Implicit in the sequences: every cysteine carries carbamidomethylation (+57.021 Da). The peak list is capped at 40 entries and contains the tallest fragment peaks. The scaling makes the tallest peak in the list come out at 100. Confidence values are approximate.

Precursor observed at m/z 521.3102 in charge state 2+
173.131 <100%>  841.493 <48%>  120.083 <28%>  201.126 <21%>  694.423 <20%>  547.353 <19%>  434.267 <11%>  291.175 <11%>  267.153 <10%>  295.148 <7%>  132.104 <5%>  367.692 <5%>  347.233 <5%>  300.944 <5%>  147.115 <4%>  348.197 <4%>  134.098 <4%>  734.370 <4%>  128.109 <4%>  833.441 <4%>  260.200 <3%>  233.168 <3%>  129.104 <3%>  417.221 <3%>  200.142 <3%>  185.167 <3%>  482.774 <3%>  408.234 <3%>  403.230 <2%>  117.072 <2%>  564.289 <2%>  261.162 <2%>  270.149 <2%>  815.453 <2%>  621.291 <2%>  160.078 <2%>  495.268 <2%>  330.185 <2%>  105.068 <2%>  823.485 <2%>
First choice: SIFFLSSLK - 99%
PTMs: none | Precursor mass error: +14.6 ppm | Explained intensity: 82% | Bond coverage: 7 of 8 | Measured neutral mass: 1040.606 Da
Peaks accounted for:
120.083  immonium F
129.104  y1-18
147.115  y1
173.131  a2
201.126  b2
233.168  int. IF-28
260.200  y2
261.162  int. IF
267.153  int. FF-28
295.148  int. FF
330.185  b3-18
347.233  y3
348.197  b3
408.234  int. IFF
434.267  y4
495.268  b4
547.353  y5
694.423  y6
823.485  y7-18
841.493  y7

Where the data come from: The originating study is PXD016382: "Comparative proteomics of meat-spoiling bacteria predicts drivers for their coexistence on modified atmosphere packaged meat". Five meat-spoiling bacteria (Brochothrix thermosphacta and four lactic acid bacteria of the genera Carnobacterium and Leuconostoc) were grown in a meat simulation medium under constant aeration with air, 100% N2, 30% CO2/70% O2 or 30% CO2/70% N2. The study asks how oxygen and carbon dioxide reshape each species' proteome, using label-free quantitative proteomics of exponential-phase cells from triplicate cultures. Sample conditions: material: bacterial cells; medium: meat simulation medium; time: exponential growth phase. Digestion protease: trypsin. Instrument and fragmentation method: Q Exactive HF-X, HCD.